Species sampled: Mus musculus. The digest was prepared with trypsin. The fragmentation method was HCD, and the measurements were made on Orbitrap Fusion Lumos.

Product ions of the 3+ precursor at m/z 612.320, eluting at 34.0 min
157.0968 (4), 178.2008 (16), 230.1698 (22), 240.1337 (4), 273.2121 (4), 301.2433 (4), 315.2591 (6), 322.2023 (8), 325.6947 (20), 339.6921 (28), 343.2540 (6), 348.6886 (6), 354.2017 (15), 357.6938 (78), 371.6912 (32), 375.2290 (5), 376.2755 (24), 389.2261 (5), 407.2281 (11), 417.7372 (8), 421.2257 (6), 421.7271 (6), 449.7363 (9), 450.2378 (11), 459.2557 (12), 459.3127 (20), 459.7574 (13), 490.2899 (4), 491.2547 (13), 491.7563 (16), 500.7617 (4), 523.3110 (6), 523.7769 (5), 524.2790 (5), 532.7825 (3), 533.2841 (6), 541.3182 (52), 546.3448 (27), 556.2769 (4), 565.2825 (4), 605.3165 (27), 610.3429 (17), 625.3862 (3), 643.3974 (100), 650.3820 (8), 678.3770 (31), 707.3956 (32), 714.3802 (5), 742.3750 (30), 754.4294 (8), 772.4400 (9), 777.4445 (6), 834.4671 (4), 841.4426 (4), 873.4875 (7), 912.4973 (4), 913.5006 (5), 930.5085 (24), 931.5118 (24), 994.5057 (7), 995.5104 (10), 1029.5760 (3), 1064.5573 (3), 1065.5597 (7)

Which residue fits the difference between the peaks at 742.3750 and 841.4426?
Taking the difference yields 99.0676, in agreement with valine (V), residue mass 99.0684.

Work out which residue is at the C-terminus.
Lysine, i.e. K.

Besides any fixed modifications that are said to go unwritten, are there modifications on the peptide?
Yes, it carries a TMT 6/10/11-plex tag on the N-terminus, oxidation on M2, oxidation on M11 and a TMT 6/10/11-plex tag on K12.

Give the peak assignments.
ion	m/z
intact tag	230.1698
a1+	315.2591
y4-CH4SO++	322.2023
b1+	343.2540
y4++	354.2017
b4++	371.6912
y1+	376.2755
b5++	421.2257
b5++ iso1	421.7271
b6++	449.7363
y2-CH4SO+	459.3127
b2+	490.2899
b7-H2O++	491.2547
y2+	523.3110
b3-CH4SO+	541.3182
y3-CH4SO+	546.3448
b3+	605.3165
y3+	610.3429
y4-CH4SO+	643.3974
b4-CH4SO+	678.3770
y4+	707.3956
a4+	714.3802
b4+	742.3750
y5-CH4SO+	772.4400
b5-CH4SO+	777.4445
b6-CH4SO+	834.4671
b5+	841.4426
y6-CH4SO+	873.4875
y7-CH4SO+	930.5085
y7-CH4SO+ iso1	931.5118
y7+	994.5057
y8-CH4SO+	1029.5760
b8-CH4SO+	1064.5573

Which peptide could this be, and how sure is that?
[TMT6plex]-LM[Oxidation]DHVGTEPSM[Oxidation]K[TMT6plex]
Assignment confidence: secure, 99%
Not ruled out: none close

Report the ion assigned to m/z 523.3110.
m/z 523.3110 is labelled y2+, which refers to the last 2 residues (MK), charge 1+.

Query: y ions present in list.
y1, y2, y3, y4 and y7.

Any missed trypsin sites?
It has none.

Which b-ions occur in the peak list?
b1, b2, b3, b4, b5 and b6.